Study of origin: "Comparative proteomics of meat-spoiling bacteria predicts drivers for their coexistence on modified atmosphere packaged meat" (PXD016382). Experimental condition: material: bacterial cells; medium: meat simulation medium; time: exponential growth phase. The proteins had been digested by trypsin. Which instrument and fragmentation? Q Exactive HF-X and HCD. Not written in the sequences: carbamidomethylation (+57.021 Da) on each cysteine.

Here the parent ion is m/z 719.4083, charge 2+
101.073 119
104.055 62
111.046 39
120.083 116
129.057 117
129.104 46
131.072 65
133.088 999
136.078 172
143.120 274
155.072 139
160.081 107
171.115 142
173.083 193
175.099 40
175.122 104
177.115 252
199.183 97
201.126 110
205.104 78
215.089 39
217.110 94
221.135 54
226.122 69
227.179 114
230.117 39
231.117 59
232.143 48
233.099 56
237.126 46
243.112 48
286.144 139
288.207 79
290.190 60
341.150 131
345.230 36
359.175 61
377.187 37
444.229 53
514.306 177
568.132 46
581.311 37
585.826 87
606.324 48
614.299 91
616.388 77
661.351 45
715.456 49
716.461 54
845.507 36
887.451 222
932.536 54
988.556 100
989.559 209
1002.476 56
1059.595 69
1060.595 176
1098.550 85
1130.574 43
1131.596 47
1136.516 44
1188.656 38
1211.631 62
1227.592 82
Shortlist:
#1 ILIGELDQMHLR (confidence 90%)
Modified residues: none
Precursor error: +14.6 ppm
Matched intensity: 12%
Bonds covered: 4 of 11
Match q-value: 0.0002
Precursor neutral mass: 1436.802 Da
Stretches of unproven order: G4-H10
Peaks accounted for:
101.073  immonium Q
104.055  immonium M
175.122  y1
199.183  a2
227.179  b2
288.207  y2
606.324  y10++
1098.550  y9
1211.631  y10
Another precursor seems to contribute: GLDISGVTHVYNYDIPQDPESYVHR, 4+, precursor 719.36. Ions: b2 171.115, b3 286.144, y5 661.351, y7 887.451, y8 1002.476, y10 1227.592